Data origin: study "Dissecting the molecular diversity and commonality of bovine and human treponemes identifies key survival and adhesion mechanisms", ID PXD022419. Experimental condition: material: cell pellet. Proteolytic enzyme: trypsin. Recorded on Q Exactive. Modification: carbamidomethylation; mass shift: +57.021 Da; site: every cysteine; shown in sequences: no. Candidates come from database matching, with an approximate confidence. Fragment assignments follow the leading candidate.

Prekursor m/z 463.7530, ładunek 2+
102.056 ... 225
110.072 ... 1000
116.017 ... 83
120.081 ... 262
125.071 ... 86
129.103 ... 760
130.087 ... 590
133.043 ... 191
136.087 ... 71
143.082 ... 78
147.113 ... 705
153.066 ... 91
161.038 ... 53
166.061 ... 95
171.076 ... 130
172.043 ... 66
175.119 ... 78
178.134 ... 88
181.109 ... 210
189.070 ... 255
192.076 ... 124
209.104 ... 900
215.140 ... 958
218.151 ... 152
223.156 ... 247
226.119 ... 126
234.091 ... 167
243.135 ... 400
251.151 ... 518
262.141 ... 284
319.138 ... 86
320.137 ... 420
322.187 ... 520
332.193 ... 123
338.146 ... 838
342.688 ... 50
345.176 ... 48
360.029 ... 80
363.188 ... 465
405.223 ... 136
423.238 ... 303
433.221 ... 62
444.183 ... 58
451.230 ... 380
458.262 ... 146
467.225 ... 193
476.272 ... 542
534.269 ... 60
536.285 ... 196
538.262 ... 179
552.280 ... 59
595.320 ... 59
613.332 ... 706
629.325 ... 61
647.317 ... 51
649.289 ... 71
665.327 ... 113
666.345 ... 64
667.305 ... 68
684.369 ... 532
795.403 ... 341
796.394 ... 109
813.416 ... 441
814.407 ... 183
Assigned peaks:
102.056  imm. E
110.072  imm. H
129.103  y1-H2O
130.087  y1-NH3
147.113  y1
181.109  int AH-CO
209.104  int AH
215.140  a2
223.156  int HL-CO
226.119  b4++
243.135  b2
251.151  int HL
262.141  y2
320.137  int EAH-H2O
322.187  int AHL
338.146  int EAH
342.688  y6++
345.176  y3-H2O
363.188  y3
423.238  a4
433.221  b4-H2O
451.230  b4
458.262  y4-H2O
467.225  int HLTD
476.272  y4
595.320  y5-H2O
613.332  y5
684.369  y6
795.403  y7-H2O
813.416  y7
Assignment: IEAHLTDK (0.99)
Mods: none | Calculated mass: 925.4869 Da | Precursor error: +4.9 ppm | Cleavages seen: 7 of 7 | Stretches of unproven order: none